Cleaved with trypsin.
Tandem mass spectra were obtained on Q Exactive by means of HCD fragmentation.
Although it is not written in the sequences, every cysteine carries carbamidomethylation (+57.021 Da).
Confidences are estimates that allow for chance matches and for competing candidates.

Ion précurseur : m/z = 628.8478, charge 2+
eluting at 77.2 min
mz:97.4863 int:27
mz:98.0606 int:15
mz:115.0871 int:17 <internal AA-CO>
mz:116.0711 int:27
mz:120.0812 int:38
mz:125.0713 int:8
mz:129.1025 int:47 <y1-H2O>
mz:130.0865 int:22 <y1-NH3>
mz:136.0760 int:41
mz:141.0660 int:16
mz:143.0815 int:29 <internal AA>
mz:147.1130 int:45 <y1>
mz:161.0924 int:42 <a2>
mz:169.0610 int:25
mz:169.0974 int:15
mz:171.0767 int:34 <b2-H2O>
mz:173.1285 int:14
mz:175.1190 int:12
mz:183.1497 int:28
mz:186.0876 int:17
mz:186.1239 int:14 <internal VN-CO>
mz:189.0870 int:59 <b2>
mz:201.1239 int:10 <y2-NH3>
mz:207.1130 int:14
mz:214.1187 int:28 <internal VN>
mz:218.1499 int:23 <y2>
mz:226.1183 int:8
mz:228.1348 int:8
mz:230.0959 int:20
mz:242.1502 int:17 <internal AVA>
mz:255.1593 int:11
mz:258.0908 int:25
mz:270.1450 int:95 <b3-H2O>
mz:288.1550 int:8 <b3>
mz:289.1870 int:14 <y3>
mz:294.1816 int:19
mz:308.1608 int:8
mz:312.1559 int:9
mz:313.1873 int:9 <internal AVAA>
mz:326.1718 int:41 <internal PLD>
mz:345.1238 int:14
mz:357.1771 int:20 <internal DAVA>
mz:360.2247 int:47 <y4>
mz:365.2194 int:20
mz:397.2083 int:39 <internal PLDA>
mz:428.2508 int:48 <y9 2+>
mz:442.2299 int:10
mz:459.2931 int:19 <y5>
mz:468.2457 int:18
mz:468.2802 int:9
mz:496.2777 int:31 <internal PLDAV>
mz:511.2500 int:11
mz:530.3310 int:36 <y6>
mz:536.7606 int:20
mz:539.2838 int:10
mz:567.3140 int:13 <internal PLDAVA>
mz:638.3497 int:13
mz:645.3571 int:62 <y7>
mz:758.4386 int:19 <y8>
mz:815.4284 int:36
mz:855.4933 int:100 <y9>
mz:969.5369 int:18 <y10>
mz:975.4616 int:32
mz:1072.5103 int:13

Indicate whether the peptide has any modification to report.
No, none.

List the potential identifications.
STVNPLDAVAAAK
Posterior probability: 99%
Runners-up: none close

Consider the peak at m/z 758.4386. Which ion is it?
m/z: 758.4386 | Ion: y8 | Description: the last 8 residues (LDAVAAAK), charge 1+

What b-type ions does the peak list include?
b2 and b3.

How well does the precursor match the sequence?
The m/z calculates to 628.8459, so the error is +3.0 ppm.

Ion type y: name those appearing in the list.
y1, y2, y3, y4, y5, y6, y7, y8, y9 and y10.